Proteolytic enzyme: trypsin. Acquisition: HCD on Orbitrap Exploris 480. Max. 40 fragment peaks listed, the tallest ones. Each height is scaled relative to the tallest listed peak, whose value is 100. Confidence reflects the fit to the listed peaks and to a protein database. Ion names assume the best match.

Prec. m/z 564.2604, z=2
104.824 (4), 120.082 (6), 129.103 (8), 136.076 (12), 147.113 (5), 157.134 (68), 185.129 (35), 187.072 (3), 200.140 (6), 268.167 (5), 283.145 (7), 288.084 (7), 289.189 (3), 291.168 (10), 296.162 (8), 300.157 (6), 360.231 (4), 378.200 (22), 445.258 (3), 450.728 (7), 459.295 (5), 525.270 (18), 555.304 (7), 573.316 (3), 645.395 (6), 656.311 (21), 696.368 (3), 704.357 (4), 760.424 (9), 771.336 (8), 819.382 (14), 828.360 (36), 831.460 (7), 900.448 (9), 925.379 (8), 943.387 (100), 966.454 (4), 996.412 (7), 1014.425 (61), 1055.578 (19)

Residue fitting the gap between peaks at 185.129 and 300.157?
Subtraction gives 115.028, which matches the residue mass of aspartate (D) (115.027).

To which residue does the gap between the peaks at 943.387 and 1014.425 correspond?
They sit 71.038 apart, and that matches alanine (A) (residue mass 71.037).

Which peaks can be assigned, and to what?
{"120.082": "F immonium", "129.103": "y1-H2O", "147.113": "y1", "157.134": "a2", "185.129": "b2", "187.072": "internal AD", "288.084": "internal DGD", "291.168": "y3", "300.157": "b3", "378.200": "y4", "525.270": "y5", "656.311": "y6", "771.336": "y7", "828.360": "y8", "925.379": "y9-H2O", "943.387": "y9", "996.412": "y10-H2O", "1014.425": "y10"}

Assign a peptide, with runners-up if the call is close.
LADGDMFSGSK
Match probability: 99%

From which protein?
Outer membrane protein assembly factor BamA (bamA, A0A4P6HHS7, Solidesulfovibrio carbinolicus), residues 508 to 518.

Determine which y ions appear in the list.
y1, y3, y4, y5, y6, y7, y8, y9 and y10.

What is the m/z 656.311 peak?
What appears at m/z 656.311 is y6, namely the last 6 residues (MFSGSK), charge 1+.